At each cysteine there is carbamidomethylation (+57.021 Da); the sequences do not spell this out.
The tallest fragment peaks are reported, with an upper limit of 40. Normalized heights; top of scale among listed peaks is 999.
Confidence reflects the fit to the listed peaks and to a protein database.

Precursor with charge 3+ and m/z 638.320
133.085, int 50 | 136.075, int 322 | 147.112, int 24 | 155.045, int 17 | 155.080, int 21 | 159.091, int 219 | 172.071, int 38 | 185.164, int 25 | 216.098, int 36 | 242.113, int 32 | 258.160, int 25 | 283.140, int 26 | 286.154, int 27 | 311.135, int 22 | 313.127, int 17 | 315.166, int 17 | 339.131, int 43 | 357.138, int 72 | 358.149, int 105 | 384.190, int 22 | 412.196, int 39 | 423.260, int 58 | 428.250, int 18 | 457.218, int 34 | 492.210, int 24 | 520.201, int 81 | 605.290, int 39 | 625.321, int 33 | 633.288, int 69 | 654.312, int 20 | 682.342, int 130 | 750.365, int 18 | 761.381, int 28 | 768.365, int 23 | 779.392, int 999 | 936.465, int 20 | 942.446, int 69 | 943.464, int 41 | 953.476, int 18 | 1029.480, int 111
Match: GNWVLTNVSYPGSDYIK, firm, 99%
Bond coverage: 10 of 16; Taxon: Flavobacterium johnsoniae; Observed mass: 1911.938 Da; Residues whose order the peaks leave open: G1-N2, L5-V8, S13-D14, Y15-I16
Ion assignments:
136.08: Imm-Y
147.11: y1+
155.05: b2-NH3+
155.08: internal-PG
159.09: Imm-W
172.07: b2+
216.10: internal-TN
242.11: internal-PGS
258.16: internal-WV-CO
286.15: internal-WV
315.17: internal-TNV
357.14: internal-PGSD
358.15: b3+
423.26: y3+
428.25: internal-VLTN
457.22: b4+
520.20: internal-PGSDY
625.32: y5+
633.29: internal-PGSDYI
682.34: y6+
761.38: y7-H2O+
768.37: b7-NH3+
779.39: y7+
942.45: y8+
953.48: b9-H2O+
1029.48: y9+

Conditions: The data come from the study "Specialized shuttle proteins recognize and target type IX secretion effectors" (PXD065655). Sample origin: Flavobacterium johnsoniae. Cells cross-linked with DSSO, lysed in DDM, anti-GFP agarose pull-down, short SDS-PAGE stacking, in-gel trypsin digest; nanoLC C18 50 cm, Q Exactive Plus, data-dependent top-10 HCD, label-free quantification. Enzymatic digestion was performed using trypsin. For these measurements the instrument was Q Exactive Plus. Fragments with a clear isotope pattern were recalculated as singly charged ions.